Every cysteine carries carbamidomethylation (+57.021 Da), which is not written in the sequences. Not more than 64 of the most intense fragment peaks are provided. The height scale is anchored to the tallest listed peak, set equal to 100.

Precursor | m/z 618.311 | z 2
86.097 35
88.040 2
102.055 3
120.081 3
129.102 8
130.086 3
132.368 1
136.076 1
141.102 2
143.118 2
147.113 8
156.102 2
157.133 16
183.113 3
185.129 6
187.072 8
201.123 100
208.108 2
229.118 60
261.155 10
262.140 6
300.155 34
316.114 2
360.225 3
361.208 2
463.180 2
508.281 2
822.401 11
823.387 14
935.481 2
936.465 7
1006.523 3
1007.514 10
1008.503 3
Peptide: DIALGEEFVN[Deamidated]K
Est. probability: 0.95
Mods: deamidation on N10
Molecular formula: C55H86N12O20
Share of listed intensity explained: 88%
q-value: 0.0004
Taxon: Escherichia coli
Observed mass: 1234.607 Da
Order taken from the database: D1-I2, G5-E7
Labelled peaks: 201.123 is a2, 229.118 is b2, 86.097 is imm L/I, 300.155 is b3, 157.133 is int IA-CO, 823.387 is y7, 1007.514 is y9, 129.102 is y1-H2O, 147.113 is y1, 187.072 is int GE, 936.465 is y8, 262.140 is y2, 185.129 is int IA, 120.081 is imm F, 102.055 is imm E, 130.086 is y1-NH3, 316.114 is int GEE, 361.208 is y3, 463.180 is int GEEF, 508.281 is y4, 88.040 is a1

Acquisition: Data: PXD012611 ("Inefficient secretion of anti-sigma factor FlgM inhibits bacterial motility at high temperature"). The biological material was derived from Escherichia coli. Sample conditions: run type: fraction series; material: cells; pool: peptides of all growth temperatures (37°C and 42°C); extract: high pH reversed-phase peptide fraction. The peptides come from proteins digested with trypsin. Instrument for these spectra: Q Exactive.